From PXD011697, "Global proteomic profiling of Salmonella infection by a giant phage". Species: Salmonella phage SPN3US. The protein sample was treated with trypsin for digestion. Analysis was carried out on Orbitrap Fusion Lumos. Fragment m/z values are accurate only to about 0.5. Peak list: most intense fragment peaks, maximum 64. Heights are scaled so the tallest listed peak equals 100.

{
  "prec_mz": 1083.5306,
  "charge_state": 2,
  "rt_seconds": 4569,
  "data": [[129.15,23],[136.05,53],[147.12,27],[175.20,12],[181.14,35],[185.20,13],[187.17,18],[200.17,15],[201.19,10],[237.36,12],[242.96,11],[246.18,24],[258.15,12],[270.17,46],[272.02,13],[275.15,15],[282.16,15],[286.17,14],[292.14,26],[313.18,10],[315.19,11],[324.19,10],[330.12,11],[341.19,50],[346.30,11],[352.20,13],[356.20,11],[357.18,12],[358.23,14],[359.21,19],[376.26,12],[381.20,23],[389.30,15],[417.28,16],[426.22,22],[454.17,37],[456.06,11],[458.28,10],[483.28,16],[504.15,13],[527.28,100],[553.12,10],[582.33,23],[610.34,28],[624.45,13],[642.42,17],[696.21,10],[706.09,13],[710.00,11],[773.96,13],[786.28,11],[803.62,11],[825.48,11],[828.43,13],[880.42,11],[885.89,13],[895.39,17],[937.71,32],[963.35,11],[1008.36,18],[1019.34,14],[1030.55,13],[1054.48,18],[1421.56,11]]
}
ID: YQPGDALGVW[Dioxidation]YQNDPALVK, 0.85
Modifications: dioxidation on W10 | Monoisotopic mass: 2165.0429 Da | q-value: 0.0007 | Neutral mass: 2165.047 Da
Ion assignments:
m/z 527.28: y5
m/z 341.19: y3-H2O
m/z 937.71: y17 2+
m/z 147.12: y1
m/z 292.14: b2
m/z 246.18: y2
m/z 129.15: y1-H2O
m/z 359.21: y3
m/z 642.42: y6
m/z 389.30: b3
m/z 275.15: b2-NH3
m/z 624.45: y6-H2O or y10-H2O 2+
m/z 1030.55: y9-NH3
m/z 803.62: y14 2+